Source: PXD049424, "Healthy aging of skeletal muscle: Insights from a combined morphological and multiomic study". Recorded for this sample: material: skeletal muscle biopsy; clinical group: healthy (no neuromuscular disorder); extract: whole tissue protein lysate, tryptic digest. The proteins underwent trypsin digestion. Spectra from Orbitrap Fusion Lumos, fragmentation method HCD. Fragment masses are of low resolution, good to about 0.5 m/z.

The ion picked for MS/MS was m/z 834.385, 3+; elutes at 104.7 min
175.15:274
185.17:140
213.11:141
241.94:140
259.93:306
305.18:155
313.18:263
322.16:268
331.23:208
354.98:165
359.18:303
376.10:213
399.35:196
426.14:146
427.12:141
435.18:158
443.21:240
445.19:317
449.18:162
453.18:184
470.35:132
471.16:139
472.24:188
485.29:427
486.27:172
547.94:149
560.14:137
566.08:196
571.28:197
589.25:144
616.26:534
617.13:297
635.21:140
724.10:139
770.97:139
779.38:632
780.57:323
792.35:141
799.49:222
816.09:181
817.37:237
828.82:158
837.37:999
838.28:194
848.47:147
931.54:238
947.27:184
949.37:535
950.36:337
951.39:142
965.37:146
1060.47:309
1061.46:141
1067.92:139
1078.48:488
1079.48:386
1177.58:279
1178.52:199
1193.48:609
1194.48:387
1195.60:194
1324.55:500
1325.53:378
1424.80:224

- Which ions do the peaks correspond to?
  175.15 y1, 322.16 y2, 485.29 y3, 616.26 y4, 779.38 y5, 949.37 y7, 1078.48 y8, 1193.48 y9, 1324.55 y10, 259.93 b3, 331.23 b4, 965.37 b10, 1177.58 b12, 305.18 y2-NH3, 313.18 b4-H2O, 589.25 b6-H2O or b12++, 1060.47 b11-H2O or y8-H2O, 486.27 y3 isotope, 780.57 y5 isotope, 950.36 y7 isotope, 1079.48 y8 isotope, 1178.52 b12 isotope, 1194.48 y9 isotope, 1325.53 y10 isotope

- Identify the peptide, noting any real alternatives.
  - GDSAYLSGDVLVMDELGYMYFR [0.98]

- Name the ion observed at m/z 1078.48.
  The peak at m/z 1078.48 is the ion y8, which here means the last 8 residues (ELGYMYFR), charge 1+.

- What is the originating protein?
  Long-chain fatty acid transport protein 1 (SLC27A1, Q6PCB7), residues 484 to 505.

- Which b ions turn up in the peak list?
  b3, b4, b10 and b12.